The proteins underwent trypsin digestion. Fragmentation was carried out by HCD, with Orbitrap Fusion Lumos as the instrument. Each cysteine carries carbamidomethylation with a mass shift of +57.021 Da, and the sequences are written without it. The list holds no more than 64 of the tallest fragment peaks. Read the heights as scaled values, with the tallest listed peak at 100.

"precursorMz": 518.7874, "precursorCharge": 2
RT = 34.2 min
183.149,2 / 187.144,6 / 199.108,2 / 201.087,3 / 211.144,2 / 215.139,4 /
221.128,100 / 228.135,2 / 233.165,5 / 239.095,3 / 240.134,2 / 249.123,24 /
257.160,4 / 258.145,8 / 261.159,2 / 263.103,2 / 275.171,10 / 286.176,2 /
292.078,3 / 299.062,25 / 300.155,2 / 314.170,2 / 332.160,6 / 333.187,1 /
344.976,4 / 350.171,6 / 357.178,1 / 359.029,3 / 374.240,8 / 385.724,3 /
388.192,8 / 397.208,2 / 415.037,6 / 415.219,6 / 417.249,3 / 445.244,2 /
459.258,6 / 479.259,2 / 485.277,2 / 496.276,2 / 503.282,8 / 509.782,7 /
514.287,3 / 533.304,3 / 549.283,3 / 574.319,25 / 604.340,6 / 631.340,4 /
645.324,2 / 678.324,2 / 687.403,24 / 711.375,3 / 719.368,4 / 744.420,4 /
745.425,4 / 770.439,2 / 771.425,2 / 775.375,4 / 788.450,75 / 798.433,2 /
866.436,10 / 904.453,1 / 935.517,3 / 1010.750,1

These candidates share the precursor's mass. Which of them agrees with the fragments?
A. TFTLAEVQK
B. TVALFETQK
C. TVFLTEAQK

TFTLAEVQK (A).

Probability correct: 99%
Peak identities: 275.17 = y2, 374.24 = y3, 503.28 = y4, 574.32 = y5, 687.40 = y6, 788.45 = y7, 935.52 = y8, 249.12 = b2, 350.17 = b3, 257.16 = y2-H2O, 258.15 = y2-NH3, 485.28 = y4-H2O, 770.44 = y7-H2O, 771.43 = y7-NH3, 385.72 = y7-H2O(2+), 459.26 = y8-H2O(2+), 332.16 = b3-H2O, 445.24 = b4-H2O, 645.32 = b6-H2O, 221.13 = a2, 509.78 = precursor-H2O(2+), 187.14 = internal-TL-CO, 201.09 = internal-AE, 215.14 = internal-TL, 228.14 = internal-VQ, 286.18 = internal-TLA, 300.16 = internal-AEV, 314.17 = internal-LAE, 357.18 = internal-EVQ, 415.22 = internal-TLAE
Probable co-eluting peptide: AVFDASLASR [z=2] - 333.19 = y3, 533.30 = y5, 604.34 = y6, 719.37 = y7, 866.44 = y8